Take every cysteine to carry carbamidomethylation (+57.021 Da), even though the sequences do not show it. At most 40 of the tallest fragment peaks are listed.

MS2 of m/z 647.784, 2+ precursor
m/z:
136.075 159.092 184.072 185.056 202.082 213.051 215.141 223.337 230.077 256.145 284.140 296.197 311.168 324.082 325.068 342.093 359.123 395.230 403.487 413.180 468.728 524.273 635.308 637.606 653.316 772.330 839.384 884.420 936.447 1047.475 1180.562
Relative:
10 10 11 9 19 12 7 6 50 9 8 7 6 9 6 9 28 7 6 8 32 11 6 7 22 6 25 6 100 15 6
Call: NDEPWEETFK, probability 99%
Modifications: none | Precursor neutral mass: 1293.553 Da
Annotated peaks:
- 936.447: y7
- 230.077: b2
- 468.728: y7^2+
- 359.123: b3
- 653.316: y5
- 202.082: a2
- 1047.475: y8-H2O
- 213.051: b2-NH3
- 524.273: y4
- 159.092: imm. W
- 342.093: b3-NH3
- 256.145: int PW-CO
- 413.180: int EPW
- 284.140: int PW
- 395.230: y3
- 635.308: y5-H2O

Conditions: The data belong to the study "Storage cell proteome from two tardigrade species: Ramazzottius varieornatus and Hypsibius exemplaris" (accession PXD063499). The study covers Ramazzottius varieornatus and Hypsibius exemplaris. Sample details: material: storage cells; treatment: starved 48 h. The enzyme used for digestion was trypsin. MS/MS on Orbitrap Exploris 480, fragmentation by HCD.